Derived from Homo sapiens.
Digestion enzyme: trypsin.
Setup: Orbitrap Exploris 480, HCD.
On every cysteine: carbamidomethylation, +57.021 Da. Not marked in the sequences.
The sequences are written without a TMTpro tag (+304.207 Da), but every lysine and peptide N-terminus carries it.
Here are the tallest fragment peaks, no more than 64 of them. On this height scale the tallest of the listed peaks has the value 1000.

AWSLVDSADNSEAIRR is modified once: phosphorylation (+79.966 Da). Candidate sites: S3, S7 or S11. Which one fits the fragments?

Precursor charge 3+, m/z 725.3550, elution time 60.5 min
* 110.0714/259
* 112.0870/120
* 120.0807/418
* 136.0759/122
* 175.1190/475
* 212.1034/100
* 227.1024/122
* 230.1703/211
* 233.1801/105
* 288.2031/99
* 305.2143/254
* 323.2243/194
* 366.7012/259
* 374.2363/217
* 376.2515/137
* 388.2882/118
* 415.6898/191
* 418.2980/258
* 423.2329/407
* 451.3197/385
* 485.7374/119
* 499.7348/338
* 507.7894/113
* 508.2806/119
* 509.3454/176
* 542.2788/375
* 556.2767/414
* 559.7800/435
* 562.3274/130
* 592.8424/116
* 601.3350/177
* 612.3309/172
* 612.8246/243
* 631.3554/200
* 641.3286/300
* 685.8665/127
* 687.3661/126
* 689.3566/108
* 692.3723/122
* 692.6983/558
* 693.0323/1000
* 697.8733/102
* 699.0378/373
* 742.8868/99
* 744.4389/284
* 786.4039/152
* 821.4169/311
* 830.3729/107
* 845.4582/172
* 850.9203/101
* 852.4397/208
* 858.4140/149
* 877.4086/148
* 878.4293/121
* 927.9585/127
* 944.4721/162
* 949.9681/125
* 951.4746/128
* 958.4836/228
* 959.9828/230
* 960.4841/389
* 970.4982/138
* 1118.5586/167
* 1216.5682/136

What is seen for y10++ at 559.7800 and y10 at 1118.5586 fits S3 and does not fit S7. There is a fit between y7++ at 423.2329, y10++ at 559.7800 and y8 at 960.4841 and S3, and none between y7++ at 423.2329, y10++ at 559.7800 and y8 at 960.4841 and S11. The answer is S3, corresponding to AWS(+79.97)LVDSADNSEAIRR.

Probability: 0.99
Fragment matches: 112.0870 (immonium R-NH3); 175.1190 (y1); 305.2143 (tag ion); 376.2515 (b1); 423.2329 (y7++); 559.7800 (y10++); 562.3274 (b2); 631.3554 (b3-H3PO4); 692.6983 (parent-H3PO4+++); 693.0323 (parent-H3PO4+++ iso1); 744.4389 (b4-H3PO4); 845.4582 (y7); 850.9203 (y15-H3PO4++); 960.4841 (y8); 1118.5586 (y10)